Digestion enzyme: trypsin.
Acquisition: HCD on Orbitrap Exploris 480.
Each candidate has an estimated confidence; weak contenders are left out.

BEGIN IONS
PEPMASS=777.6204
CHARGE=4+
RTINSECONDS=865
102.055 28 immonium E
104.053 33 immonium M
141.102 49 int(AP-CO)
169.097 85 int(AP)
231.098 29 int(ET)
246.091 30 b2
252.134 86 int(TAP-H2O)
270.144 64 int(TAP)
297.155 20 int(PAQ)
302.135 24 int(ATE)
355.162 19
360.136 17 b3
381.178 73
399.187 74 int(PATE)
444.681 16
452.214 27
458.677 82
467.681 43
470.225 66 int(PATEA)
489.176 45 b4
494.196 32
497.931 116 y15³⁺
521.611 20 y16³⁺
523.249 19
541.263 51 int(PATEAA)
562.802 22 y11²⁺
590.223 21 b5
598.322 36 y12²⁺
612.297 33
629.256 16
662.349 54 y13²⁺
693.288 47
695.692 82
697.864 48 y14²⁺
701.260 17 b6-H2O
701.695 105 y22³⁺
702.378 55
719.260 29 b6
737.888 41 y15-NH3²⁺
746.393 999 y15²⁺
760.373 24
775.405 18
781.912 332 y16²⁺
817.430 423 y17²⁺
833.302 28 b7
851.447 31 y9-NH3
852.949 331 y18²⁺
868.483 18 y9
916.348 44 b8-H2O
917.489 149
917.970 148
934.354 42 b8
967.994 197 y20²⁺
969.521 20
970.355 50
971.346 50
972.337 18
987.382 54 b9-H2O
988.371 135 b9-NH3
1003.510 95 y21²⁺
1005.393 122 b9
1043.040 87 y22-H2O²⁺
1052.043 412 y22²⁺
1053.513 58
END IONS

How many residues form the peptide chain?
Number of residues: 31.

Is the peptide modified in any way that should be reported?
No, none.

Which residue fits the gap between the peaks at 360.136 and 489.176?
A residue mass of 129.043, that of glutamate (E), matches the observed gap of 129.040.

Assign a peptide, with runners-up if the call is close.
1. MNNETENTAPATEAAAPAQAQQPATGGRGPR (prob. 99%)